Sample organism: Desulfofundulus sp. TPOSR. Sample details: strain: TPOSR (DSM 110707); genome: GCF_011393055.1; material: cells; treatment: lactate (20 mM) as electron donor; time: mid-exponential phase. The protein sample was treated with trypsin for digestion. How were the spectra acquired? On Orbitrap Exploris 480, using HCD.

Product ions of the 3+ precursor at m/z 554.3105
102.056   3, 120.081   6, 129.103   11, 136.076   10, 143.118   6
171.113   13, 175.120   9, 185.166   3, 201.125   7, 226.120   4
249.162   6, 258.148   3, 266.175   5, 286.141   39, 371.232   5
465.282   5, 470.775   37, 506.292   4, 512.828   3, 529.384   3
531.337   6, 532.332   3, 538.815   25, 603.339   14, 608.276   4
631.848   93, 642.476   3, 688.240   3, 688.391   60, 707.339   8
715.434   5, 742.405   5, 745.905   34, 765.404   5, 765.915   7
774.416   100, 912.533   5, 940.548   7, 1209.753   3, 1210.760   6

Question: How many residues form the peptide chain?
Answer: 15 residues long.

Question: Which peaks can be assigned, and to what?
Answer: {"774.416": "y14 2+", "631.848": "y11 2+", "688.391": "y12 2+", "286.141": "b3", "745.905": "y13 2+", "538.815": "y9 2+", "603.339": "y10 2+", "171.113": "b2", "175.120": "y1", "201.125": "int. LS", "531.337": "y4", "143.118": "a2", "120.081": "imm F", "765.404": "y14-H2O 2+", "266.175": "y4 2+", "465.282": "y8 2+", "912.533": "y8-NH3", "102.056": "imm E", "258.148": "a3"}

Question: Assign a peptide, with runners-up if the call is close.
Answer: LGDLGEFGIIDRLSR (0.99)

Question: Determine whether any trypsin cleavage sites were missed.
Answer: 1 left uncut: after R12.

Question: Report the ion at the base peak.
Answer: The peak at m/z 774.416 is assigned to y14 2+, which represents the last 14 residues (GDLGEFGIIDRLSR), charge 2+.